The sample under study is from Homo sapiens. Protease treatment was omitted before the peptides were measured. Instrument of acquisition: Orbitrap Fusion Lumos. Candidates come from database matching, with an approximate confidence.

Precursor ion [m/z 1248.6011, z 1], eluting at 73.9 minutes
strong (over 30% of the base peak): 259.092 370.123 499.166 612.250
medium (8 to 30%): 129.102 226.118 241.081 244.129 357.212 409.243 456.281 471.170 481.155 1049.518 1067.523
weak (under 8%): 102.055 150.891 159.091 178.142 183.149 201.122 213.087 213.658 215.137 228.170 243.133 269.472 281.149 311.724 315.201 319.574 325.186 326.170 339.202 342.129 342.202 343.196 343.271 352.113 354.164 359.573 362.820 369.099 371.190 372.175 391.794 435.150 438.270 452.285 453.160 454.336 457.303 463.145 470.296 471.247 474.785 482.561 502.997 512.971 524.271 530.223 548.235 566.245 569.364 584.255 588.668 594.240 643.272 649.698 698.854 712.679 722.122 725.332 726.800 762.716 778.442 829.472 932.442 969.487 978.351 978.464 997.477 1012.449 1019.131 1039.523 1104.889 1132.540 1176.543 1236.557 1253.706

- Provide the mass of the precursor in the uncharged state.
  1247.594 Da, i.e. (m/z − 1.00728) × 1.

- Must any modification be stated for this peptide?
  Yes. What should be reported: cyclisation to pyroglutamate on the N-terminus.

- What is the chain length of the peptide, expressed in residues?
  Residues: 10.

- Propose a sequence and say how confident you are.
  [Gln->pyro-Glu]-QEEELLDKVY
Match confidence: 0.99

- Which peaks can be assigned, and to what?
  102.06 E immonium | 213.09 a2 | 215.14 int. EL-28 | 228.17 int. KV | 241.08 b2 | 243.13 int. EL | 244.13 int. DK | 259.09 int. EE | 281.15 y2 | 342.13 a3 | 342.20 int. LLD | 343.20 int. DKV | 354.16 int. EEL-18 | 357.21 int. LDK | 370.12 b3 | 372.18 int. EEL | 409.24 y3 | 456.28 int. LDKV | 470.30 int. LLDK | 471.17 a4 | 471.25 int. ELLD | 499.17 b4 | 524.27 y4 | 584.26 a5 | 594.24 b5-18 | 612.25 b5 | 725.33 b6 | 1039.52 a9 | 1049.52 b9-18 | 1067.52 b9

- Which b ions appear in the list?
  b2, b3, b4, b5, b6 and b9.

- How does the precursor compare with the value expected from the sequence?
  Calculated m/z: 1248.5994; error: +1.3 ppm.

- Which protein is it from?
  Vacuolar fusion protein CCZ1 homolog (CCZ1, P86791), residues 125 to 134.